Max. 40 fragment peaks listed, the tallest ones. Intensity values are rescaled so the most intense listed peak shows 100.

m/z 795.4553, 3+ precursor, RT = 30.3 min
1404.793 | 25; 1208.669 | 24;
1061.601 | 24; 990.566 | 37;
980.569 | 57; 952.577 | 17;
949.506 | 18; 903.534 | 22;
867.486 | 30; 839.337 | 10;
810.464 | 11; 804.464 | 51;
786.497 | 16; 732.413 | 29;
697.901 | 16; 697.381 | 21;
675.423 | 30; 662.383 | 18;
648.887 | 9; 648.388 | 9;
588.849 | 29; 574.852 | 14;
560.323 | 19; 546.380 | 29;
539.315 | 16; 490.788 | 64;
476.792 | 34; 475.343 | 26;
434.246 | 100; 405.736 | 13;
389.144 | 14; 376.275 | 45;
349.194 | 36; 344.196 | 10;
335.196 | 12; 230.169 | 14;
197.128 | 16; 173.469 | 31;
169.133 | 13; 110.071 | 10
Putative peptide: (tmt)-AGTTHLGLPVFASVEEAVK(tmt) [very strong, 99%]
PTMs: a TMT 6/10/11-plex tag on the N-terminus and a TMT 6/10/11-plex tag on K19 | Chemical formula: C103[13C]8H180N24[15N]2O31 | Precursor mass error: -3.2 ppm | Backbone bonds with an ion: 15 of 18 | Source protein: Succinate--CoA ligase [ADP-forming] subunit alpha, mitochondrial (CTHT_0068800, G0SH58) | Order taken from the database: A1-T4
Annotated peaks:
- 110.071: immonium H
- 169.133: int(PV-CO)
- 197.128: int(PV)
- 230.169: tag ion
- 344.196: int(PVF)
- 349.194: b5++
- 376.275: y1+
- 405.736: b6++
- 434.246: b7++
- 475.343: y2+
- 490.788: b8++
- 539.315: b9++
- 546.380: y3+
- 560.323: b4+
- 588.849: b10++
- 662.383: b11++
- 675.423: y4+
- 697.381: b5+
- 697.901: b12++
- 732.413: b13-H2O++
- 804.464: y5+
- 810.464: b6+
- 867.486: b7+
- 903.534: y6+
- 952.577: a8+
- 980.569: b8+
- 990.566: y7+
- 1061.601: y8+
- 1208.669: y9+
- 1404.793: y11+

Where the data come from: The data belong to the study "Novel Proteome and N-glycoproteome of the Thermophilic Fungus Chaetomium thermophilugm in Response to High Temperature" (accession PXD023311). Taxon: Thermochaetoides thermophila. The sample: strain: CGMCC 3.17990; material: mycelium; medium: CCM medium; time: 3 days growth; temperature: 30, 50 and 55 °C mixed in one TMT set; fraction: 9. Cleaved with trypsin. Instrument = Q Exactive Plus; fragmentation = HCD.